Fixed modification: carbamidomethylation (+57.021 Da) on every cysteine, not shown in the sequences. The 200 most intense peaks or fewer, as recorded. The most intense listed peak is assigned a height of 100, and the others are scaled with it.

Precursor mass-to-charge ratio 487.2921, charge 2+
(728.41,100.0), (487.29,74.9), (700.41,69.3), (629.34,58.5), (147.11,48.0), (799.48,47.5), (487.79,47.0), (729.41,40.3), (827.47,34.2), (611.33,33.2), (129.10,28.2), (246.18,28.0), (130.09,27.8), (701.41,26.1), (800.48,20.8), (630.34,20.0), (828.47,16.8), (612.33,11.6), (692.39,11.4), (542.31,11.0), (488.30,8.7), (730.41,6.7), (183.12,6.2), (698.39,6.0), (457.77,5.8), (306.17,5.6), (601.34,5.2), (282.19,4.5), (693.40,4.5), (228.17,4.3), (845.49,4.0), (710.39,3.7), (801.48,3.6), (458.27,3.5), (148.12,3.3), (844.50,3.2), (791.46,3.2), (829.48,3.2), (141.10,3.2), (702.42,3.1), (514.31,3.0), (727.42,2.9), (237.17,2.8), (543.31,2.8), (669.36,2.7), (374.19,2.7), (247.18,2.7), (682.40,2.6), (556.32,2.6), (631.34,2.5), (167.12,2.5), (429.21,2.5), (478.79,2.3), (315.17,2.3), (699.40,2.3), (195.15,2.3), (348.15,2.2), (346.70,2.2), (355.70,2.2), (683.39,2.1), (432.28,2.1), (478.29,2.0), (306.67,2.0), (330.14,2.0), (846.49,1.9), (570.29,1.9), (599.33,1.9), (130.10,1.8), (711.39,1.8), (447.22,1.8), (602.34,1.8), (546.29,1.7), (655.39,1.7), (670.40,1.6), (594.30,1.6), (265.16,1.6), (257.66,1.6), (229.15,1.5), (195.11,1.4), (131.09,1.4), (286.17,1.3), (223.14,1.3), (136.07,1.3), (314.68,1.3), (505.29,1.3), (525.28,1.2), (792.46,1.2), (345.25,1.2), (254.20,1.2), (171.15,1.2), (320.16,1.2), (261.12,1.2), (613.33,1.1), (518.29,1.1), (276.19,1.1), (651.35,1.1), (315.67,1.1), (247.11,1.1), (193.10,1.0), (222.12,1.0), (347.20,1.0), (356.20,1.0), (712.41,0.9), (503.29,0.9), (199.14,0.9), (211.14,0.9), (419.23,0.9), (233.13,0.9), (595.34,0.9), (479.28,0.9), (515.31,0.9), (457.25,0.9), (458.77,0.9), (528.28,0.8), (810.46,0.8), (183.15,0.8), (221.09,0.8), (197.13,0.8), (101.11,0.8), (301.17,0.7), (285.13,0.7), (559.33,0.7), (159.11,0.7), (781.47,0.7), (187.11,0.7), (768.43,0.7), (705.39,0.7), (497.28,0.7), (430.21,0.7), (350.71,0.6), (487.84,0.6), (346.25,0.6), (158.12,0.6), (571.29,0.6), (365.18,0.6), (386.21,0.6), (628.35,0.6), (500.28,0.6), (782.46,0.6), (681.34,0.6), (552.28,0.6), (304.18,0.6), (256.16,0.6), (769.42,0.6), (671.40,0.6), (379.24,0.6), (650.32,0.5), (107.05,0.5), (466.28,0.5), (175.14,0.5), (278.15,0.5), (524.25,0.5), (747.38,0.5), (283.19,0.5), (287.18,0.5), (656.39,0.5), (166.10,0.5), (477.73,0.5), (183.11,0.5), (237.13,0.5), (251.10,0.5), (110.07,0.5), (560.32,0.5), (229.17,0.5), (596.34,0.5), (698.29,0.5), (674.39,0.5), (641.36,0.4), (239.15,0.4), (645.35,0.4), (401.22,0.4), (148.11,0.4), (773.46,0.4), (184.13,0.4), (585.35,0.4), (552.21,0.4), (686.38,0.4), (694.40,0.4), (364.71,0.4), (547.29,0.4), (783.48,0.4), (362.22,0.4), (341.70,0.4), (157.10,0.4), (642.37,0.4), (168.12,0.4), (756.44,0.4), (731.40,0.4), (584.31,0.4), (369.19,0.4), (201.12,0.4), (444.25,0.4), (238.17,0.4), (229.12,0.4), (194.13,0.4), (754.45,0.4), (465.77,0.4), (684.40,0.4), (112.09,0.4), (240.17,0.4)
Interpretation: (+26.02)-RVPYSVVK
Posterior probability: 85%
Monoisotopic mass: 972.5757 Da
Mass error: -6.2 ppm
Matched intensity: 88%
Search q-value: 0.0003
Protein: Chaperone protein DnaK (dnaK, A5FGL1)
Position in protein: 86-93
Species: Flavobacterium johnsoniae
Neutral mass: 972.570 Da
Peak assignments:
* 147.11 = y1
* 246.18 = y2
* 345.25 = y3
* 432.28 = y4
* 595.34 = y5
* 692.39 = y6
* 346.70 = y6++
* 791.46 = y7
* 183.12 = b1
* 282.19 = b2
* 379.24 = b3
* 542.31 = b4
* 629.34 = b5
* 315.17 = b5++
* 728.41 = b6
* 364.71 = b6++
* 827.47 = b7
* 129.10 = y1-H2O
* 130.09 = y1-NH3
* 228.17 = y2-H2O
* 229.15 = y2-NH3
* 674.39 = y6-H2O
* 773.46 = y7-H2O
* 265.16 = b2-NH3
* 362.22 = b3-NH3
* 525.28 = b4-NH3
* 611.33 = b5-H2O
* 306.17 = b5-H2O++
* 710.39 = b6-H2O
* 355.70 = b6-H2O++
* 254.20 = a2
* 514.31 = a4
* 601.34 = a5
* 700.41 = a6
* 799.48 = a7
* 478.29 = precursor-H2O++
* 487.29 = precursor++
* 159.11 = internal SV-CO
* 171.15 = internal VV-CO
* 187.11 = internal SV
* 197.13 = internal VP
* 199.14 = internal VV
* 233.13 = internal PY-CO
* 251.10 = internal YS
* 261.12 = internal PY
* 286.17 = internal SVV
* 330.14 = internal PYS-H2O
* 348.15 = internal PYS
* 447.22 = internal VPYS
* 546.29 = internal PYSVV
* 101.11 = Imm-K
* 112.09 = Imm-R-NH3
* 136.07 = Imm-Y
* 130.10 = y1-H2O iso1
* 131.09 = y1-NH3 iso1
* 148.12 = y1 iso1
* 184.13 = b1 iso1
* 229.17 = y2-H2O iso1
* 247.18 = y2 iso1
* 283.19 = b2 iso1
* 287.18 = internal SVV iso1
* 306.67 = b5-H2O++ iso1
* 315.67 = b5++ iso1
* 346.25 = y3 iso1
* 347.20 = y6++ iso1
* 356.20 = b6-H2O++ iso1
* 478.79 = precursor-H2O++ iso1
* 487.79 = precursor++ iso1
* 488.30 = precursor++ iso2
* 515.31 = a4 iso1
* 543.31 = b4 iso1
* 547.29 = internal PYSVV iso1
* 596.34 = y5 iso1
* 602.34 = a5 iso1
* 612.33 = b5-H2O iso1
* 613.33 = b5-H2O iso2
* 630.34 = b5 iso1
* 631.34 = b5 iso2
* 693.40 = y6 iso1
* 694.40 = y6 iso2
* 701.41 = a6 iso1
* 702.42 = a6 iso2
* 711.39 = b6-H2O iso1
* 729.41 = b6 iso1
* 730.41 = b6 iso2
* 792.46 = y7 iso1
* 800.48 = a7 iso1
* 801.48 = a7 iso2
* 828.47 = b7 iso1
* 829.48 = b7 iso2

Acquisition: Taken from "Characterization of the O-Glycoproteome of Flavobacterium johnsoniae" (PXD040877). The sample originates from Flavobacterium johnsoniae UW101. Experimental condition: strain: UW101; material: soluble fraction; extract: SDS-PAGE gel bands, trypsin digest. The sample was digested using trypsin. The spectra were recorded on Orbitrap Fusion Lumos.